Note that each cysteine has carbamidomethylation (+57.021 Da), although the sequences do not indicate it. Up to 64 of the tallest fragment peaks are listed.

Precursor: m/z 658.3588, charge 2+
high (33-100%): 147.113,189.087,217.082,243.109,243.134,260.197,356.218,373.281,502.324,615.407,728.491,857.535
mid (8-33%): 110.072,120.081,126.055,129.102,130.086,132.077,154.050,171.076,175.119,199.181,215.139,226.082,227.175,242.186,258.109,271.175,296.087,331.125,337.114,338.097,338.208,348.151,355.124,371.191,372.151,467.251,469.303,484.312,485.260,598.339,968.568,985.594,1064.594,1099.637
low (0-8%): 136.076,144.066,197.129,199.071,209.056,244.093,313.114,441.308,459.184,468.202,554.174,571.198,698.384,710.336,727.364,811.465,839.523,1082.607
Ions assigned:
189.087: a2
217.082: b2
147.113: y1
356.218: internal EIL
260.197: y2
615.407: y5
243.134: internal EI
728.491: y6
857.535: y7
243.109: internal NQ
502.324: y4
373.281: y3
226.082: internal EN-H2O
129.102: y1-H2O
130.086: y1-NH3
485.260: internal EILE
372.151: internal ENQ
227.175: internal IL
199.181: internal IL-CO
215.139: internal EI-CO
331.125: b3
469.303: internal ILEI
968.568: y8-NH3
1099.637: y9
371.191: internal QEI
484.312: y4-H2O
338.208: internal EIL-H2O
258.109: internal QE
242.186: y2-H2O
985.594: y8
571.198: b5-NH3
199.071: b2-H2O
839.523: y7-H2O
459.184: b4
1082.607: y9-NH3
313.114: b3-H2O
244.093: internal EN
Putative IDs:
* SENQEILEILK - 99%
Modifications: none
Molecular formula: C57H98N14O21
Error: -0.0 ppm
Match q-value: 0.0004

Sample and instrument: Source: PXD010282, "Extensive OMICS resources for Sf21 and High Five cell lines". The study's record names Spodoptera frugiperda and Trichoplusia ni. Sample conditions: strain: Sf21; material: cells; extract: tryptic peptides, high pH reversed-phase prefractionated; method: MaxQuant Andromeda peak list, HCD FTMS. Proteins were digested with trypsin. Processing: isotope clusters collapsed and converted to charge 1; other peaks left as measured.